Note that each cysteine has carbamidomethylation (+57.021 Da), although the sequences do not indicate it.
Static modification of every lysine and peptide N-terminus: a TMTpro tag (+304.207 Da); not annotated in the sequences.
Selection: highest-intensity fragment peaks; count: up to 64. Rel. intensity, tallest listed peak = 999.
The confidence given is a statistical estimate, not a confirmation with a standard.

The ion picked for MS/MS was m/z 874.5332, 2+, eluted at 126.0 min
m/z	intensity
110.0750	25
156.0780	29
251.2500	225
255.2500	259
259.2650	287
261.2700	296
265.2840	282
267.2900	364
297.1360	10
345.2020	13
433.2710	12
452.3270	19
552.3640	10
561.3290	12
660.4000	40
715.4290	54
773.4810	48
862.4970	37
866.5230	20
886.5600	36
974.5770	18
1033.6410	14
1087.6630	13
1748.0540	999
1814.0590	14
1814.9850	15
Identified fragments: parent at 1748.0540, y3 at 715.4290, b4 at 773.4810, b3 at 660.4000, y4 at 862.4970, b5 at 886.5600, b6 at 1033.6410, b2 at 561.3290, b1 at 433.2710, y2 at 552.3640
Peptide call: QQVLLFYTK
Certainty: 90%
Modifications: only the fixed ones; Mass error: -0.6 ppm; Intensity explained: 40%; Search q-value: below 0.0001; Neutral mass: 1747.052 Da; Residues the ladder does not order: T8-K9

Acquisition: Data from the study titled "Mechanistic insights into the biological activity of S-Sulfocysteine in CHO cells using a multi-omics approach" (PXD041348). Source organism: Cricetulus griseus. Recorded for this sample: run type: fraction series; strain: CHO-K1 GS; material: cells; extract: tryptic peptides, high pH reversed-phase fraction; fraction: fraction 4. The digesting enzyme was trypsin. These spectra were measured on timsTOF Pro.